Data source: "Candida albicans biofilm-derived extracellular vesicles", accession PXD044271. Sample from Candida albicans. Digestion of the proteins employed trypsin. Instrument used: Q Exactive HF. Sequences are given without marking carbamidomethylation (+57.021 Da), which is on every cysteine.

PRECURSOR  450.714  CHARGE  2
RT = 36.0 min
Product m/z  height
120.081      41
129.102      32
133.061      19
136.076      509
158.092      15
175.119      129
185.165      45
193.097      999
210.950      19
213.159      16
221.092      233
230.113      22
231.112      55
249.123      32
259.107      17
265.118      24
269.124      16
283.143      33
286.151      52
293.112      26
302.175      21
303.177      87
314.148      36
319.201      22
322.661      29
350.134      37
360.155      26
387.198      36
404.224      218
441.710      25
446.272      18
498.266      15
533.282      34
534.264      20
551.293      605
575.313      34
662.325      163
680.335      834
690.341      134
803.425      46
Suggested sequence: GYEFTQR [99%]
Intensity explained: 88%
Precursor neutral mass: 899.413 Da
Order not shown by the fragments: G1-Y2
Interpreted peaks:
ion	m/z
a2	193.10
y5	680.34
y4	551.29
immonium Y	136.08
b2	221.09
y3	404.22
y5-H2O	662.33
y1	175.12
y2	303.18
FT-H2O internal	231.11
y2-NH3	286.15
immonium F	120.08
b3	350.13
y3-NH3	387.20
y4-H2O	533.28
FT internal	249.12
YE internal	293.11
p-H2O²⁺	441.71
YE-CO internal	265.12
TQ internal	230.11
y4-NH3	534.26
y1-NH3	158.09